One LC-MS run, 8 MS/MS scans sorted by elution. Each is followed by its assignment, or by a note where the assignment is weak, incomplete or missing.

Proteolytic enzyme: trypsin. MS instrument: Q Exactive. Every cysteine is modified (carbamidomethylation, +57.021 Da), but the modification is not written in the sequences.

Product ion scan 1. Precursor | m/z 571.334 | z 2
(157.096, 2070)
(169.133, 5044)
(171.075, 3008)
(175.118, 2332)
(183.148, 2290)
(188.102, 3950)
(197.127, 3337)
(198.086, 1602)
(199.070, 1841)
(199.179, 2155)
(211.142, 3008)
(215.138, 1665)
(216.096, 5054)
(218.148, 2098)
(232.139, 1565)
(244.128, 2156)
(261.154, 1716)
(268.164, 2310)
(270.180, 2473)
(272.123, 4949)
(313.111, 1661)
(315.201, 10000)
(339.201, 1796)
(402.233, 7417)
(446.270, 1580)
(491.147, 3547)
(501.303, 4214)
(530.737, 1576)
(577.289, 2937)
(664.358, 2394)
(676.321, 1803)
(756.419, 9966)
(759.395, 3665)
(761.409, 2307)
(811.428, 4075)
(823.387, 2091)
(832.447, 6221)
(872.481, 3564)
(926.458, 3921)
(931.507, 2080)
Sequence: IPVAAITGTNGK
Est. probability: 90%
Modifications: none; Measured neutral mass: 1140.653 Da
Explained peaks:
mz,ion
577.289,y6
761.409,y8
832.447,y9
931.507,y10
211.142,b2
183.148,a2

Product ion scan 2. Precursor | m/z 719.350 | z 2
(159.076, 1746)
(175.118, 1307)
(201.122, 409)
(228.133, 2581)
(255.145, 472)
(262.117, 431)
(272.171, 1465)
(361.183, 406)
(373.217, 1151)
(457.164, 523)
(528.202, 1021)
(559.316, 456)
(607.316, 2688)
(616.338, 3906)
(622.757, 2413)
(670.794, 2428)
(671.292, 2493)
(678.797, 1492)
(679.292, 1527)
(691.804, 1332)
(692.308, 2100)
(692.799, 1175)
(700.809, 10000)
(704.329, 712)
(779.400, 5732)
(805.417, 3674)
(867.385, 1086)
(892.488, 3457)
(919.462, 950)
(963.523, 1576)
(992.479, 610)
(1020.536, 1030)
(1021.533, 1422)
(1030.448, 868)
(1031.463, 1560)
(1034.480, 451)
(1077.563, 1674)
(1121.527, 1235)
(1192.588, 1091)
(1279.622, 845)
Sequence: SASDGGALYGSVTPR
Est. probability: 99%
Modifications: none; Measured neutral mass: 1436.685 Da
Explained peaks:
mz,ion
175.118,y1
272.171,y2
373.217,y3
559.316,y5
616.338,y6
779.400,y7
892.488,y8
963.523,y9
1020.536,y10
1077.563,y11
1192.588,y12
1279.622,y13
159.076,b2
255.145,y2-17
457.164,b6-18
528.202,b7-18

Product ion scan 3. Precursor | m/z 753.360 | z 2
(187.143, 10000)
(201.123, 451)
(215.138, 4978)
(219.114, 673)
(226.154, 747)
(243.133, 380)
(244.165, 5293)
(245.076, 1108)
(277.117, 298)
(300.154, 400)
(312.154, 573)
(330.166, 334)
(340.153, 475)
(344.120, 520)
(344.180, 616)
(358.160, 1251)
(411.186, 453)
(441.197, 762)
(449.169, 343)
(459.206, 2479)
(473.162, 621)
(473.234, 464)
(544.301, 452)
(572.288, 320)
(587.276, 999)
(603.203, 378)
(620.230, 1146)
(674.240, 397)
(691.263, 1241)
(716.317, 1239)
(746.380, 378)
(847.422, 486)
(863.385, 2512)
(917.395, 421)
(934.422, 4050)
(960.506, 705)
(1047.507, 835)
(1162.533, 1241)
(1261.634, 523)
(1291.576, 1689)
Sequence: TLEDLAASCEIAGR
Est. probability: 55%
Other contenders: something unlisted (confidence 45%)
Measured neutral mass: 1504.705 Da
Explained peaks:
mz,ion
863.385,y8
934.422,y9
1047.507,y10
1162.533,y11
1291.576,y12
215.138,b2
344.180,b3
459.206,b4
572.288,b5
917.395,y9-17
441.197,b4-18
187.143,a2
243.133,LE internal
245.076,ED internal
300.154,DLA internal
358.160,LED internal

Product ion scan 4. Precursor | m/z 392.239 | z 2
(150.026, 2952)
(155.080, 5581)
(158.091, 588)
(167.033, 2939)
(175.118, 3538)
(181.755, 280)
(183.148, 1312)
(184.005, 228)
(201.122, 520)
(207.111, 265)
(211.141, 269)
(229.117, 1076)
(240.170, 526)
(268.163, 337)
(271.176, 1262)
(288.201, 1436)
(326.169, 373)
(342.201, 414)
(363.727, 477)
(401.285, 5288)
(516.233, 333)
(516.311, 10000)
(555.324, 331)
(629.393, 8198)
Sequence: GPLDILR
Est. probability: 98%
Modifications: none; Measured neutral mass: 782.463 Da
Explained peaks:
mz,ion
175.118,y1
288.201,y2
401.285,y3
516.311,y4
629.393,y5
363.727,y6(2+)
155.080,b2
268.163,b3
158.091,y1-17
271.176,y2-17
240.170,a3
183.148,PL-28 internal
201.122,LD-28 internal
211.141,PL internal
229.117,LD internal
326.169,PLD internal
342.201,LDI internal

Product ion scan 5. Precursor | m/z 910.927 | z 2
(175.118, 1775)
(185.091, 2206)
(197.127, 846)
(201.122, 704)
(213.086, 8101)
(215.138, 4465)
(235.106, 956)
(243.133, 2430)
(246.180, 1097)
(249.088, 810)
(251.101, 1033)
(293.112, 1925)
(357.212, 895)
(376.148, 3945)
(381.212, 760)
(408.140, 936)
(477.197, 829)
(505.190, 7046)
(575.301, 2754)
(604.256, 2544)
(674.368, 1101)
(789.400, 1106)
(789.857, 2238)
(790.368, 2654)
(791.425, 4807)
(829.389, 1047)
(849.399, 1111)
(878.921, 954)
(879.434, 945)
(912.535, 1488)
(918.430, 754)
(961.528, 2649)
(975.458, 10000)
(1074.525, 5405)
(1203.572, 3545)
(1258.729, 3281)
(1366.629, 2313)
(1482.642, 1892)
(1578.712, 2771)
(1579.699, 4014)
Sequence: IEPDYEVGEDVAEEVK
Est. probability: 99%
Modifications: none; Measured neutral mass: 1819.839 Da
Explained peaks:
mz,ion
246.180,y2
575.301,y5
674.368,y6
789.400,y7
918.430,y8
975.458,y9
1074.525,y10
1203.572,y11
1366.629,y12
1578.712,y14
789.857,y14(2+)
243.133,b2
357.212,y3-18
215.138,a2
185.091,PD-28 internal
213.086,PD internal
293.112,YE internal
376.148,PDY internal
408.140,DYE internal
505.190,EPDY internal
604.256,PDYEV internal

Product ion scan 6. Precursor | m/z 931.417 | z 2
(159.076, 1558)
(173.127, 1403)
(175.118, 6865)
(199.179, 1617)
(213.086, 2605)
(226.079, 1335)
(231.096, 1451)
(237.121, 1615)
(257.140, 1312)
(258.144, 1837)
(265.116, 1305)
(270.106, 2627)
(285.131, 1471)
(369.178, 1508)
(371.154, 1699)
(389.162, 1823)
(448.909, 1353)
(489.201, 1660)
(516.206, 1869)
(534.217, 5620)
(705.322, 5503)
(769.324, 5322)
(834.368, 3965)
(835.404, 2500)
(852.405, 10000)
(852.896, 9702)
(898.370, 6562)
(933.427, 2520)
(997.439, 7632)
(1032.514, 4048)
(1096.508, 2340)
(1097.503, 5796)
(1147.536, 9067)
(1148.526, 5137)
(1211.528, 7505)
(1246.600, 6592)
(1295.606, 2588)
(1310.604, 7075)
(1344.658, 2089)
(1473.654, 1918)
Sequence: GTETYVDVVEGM[Oxidation]QFDR
Est. probability: 99%
Modifications: oxidation on M12; Measured neutral mass: 1860.819 Da
Explained peaks:
mz,ion
175.118,y1
769.324,y6
898.370,y7
997.439,y8
1096.508,y9
1211.528,y10
1310.604,y11
1473.654,y12
159.076,b2
389.162,b4
834.368,y7-64
1147.536,y10-64
1246.600,y11-64
270.106,b3-18
371.154,b4-18
534.217,b5-18

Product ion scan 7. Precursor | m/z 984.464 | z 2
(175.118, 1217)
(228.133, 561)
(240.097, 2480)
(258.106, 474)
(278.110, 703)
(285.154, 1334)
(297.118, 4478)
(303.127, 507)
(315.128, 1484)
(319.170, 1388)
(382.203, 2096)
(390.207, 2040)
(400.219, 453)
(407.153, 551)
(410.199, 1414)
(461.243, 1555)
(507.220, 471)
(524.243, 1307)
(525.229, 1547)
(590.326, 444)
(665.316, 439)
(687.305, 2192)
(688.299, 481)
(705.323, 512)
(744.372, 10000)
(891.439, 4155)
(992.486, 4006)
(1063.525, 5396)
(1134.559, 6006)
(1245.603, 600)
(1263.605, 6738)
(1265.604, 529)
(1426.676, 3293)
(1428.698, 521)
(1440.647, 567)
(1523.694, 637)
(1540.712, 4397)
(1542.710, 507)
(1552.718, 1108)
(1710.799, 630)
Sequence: EQGISFETANFPWAASGR
Est. probability: 99%
Modifications: none; Measured neutral mass: 1966.913 Da
Explained peaks:
mz,ion
175.118,y1
319.170,y3
390.207,y4
461.243,y5
744.372,y7
891.439,y8
1540.712,y14
1710.799,y16
258.106,b2
315.128,b3
240.097,b2-18
297.118,b3-18
410.199,b4-18

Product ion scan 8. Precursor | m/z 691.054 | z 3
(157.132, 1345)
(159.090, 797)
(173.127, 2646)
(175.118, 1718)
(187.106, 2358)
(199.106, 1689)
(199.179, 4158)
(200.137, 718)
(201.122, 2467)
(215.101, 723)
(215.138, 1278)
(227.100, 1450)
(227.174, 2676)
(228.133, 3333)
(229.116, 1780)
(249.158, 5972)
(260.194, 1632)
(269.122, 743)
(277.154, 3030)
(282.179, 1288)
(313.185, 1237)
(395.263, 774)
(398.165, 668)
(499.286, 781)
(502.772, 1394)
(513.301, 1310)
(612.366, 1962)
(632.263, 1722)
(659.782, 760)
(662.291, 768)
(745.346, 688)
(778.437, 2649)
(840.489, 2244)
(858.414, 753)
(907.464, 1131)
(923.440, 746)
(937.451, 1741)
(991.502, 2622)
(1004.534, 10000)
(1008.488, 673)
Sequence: IIAQSVLDVQPEGNYAIIK
Est. probability: 90%
Modifications: none; Measured neutral mass: 2070.140 Da
Explained peaks:
mz,ion
260.194,y2
778.437,y7
1004.534,y9
502.772,y9(2+)
227.174,b2
513.301,b5
612.366,b6
840.489,b8
199.179,a2
313.185,IAQ internal
398.165,PEGN internal
632.263,PEGNYA internal